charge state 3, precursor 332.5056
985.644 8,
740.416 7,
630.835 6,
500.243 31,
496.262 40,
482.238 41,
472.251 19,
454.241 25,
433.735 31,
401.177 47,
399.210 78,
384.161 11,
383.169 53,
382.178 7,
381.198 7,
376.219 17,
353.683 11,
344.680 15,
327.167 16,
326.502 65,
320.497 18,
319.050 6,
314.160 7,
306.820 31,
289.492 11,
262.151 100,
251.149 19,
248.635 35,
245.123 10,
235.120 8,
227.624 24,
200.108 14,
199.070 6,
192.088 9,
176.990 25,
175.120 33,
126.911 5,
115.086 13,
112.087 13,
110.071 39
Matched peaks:
ion	m/z
y1	175.120
y2	262.151
y3	399.210
y3^2	200.108
y4	496.262
y4^2	248.635
y6^2	376.219
y6^3	251.149
y7^2	433.735
y7^3	289.492
b3	401.177
b4	500.243
y2-NH3	245.123
y3-H2O	381.198
b3-H2O	383.169
b3-H2O^2	192.088
b4-H2O	482.238
a4	472.251
precursor-H2O^3	326.502
PH internal	235.120
Imm-H	110.071
Imm-R-NH3	112.087
Top hit: EDRVPHSR (99%)
Elemental formula: C40H66N16O14; Bond coverage: 7 of 7; From protein: Fibronectin (FN1, P02751); Residues: 1494-1501; Taxon: Homo sapiens; Precursor neutral mass: 994.495 Da; Residues whose order the peaks leave open: none

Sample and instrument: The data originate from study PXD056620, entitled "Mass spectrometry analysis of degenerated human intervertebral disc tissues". Biological source: Homo sapiens. Peptides were produced with trypsin as the protease. Instrument used: Q Exactive HF. Fragmentation used: HCD.